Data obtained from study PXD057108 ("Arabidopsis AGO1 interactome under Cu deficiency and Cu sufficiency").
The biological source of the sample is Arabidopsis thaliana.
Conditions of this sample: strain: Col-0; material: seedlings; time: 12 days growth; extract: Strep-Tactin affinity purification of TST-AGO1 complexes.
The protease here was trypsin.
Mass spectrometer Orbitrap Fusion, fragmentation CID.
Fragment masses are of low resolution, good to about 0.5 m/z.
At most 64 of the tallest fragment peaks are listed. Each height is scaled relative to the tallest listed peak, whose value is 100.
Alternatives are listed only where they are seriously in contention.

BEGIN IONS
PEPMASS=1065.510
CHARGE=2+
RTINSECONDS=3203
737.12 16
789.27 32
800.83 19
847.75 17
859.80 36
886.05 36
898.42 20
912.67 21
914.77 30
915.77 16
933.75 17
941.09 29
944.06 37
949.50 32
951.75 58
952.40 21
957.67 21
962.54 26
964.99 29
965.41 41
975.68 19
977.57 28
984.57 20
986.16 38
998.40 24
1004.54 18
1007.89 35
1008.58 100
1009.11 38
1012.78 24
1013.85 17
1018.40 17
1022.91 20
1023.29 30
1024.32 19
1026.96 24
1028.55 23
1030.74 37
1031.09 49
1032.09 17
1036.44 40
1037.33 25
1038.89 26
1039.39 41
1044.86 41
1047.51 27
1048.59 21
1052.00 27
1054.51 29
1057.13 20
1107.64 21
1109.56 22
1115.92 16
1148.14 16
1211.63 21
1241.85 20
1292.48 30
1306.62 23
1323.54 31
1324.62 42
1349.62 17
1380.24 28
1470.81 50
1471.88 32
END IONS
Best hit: DTTTQLFSENNGFGSIDKR
Confidence: 90%
Elemental formula: C90H140N26O34 | Theoretical neutral mass: 2129.0025 Da | Explained intensity: 15% | Bond coverage: 5 of 18 | Neutral mass: 2129.005 Da
Ions assigned: 789.27 = b7-H2O, 957.67 = y17²⁺, 1007.89 = y18²⁺, 1023.29 = b9, 1024.32 = b9 13C, 1107.64 = y10, 1323.54 = y12, 1470.81 = y13, 1471.88 = y13 13C